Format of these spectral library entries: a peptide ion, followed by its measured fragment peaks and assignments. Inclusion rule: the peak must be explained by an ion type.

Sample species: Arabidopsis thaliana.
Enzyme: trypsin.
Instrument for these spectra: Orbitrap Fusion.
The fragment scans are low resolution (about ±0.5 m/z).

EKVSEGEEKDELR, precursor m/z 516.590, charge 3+
157.1 127 y1-H2O+
175.1 78 y1+
240.1 651 b2-H2O+
288.1 319 y2+
417.3 297 y3+
460.1 286 y7++
510.6 847 precursor-H2O+++
532.2 651 y4+
596.3 999 y10++
645.8 418 y11++
789.3 174 y6+
918.4 129 y7+
919.5 64 y7+ isotope
975.5 223 y8+
976.5 39 y8+ isotope
1113.5 44 b10-H2O+
Confidence in the match: firm, 99%

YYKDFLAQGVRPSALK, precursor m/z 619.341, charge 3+
299.1 993 a2+
327.2 113 b2+
418.3 165 y4+
478.3 267 y9++
511.0 758 y14+++
515.2 251 y5+ or b8++
565.1 429 y15+++
570.3 364 b4+
644.4 520 y12++
701.4 657 y13++
765.4 999 y14++
827.5 160 y8+
830.4 169 b6+
938.6 143 y9-NH3+
955.6 265 y9+
956.5 137 y9+ isotope
1026.6 414 y10+
1027.4 278 y10+ isotope
1139.7 76 y11+
Confidence in the match: firm, 99%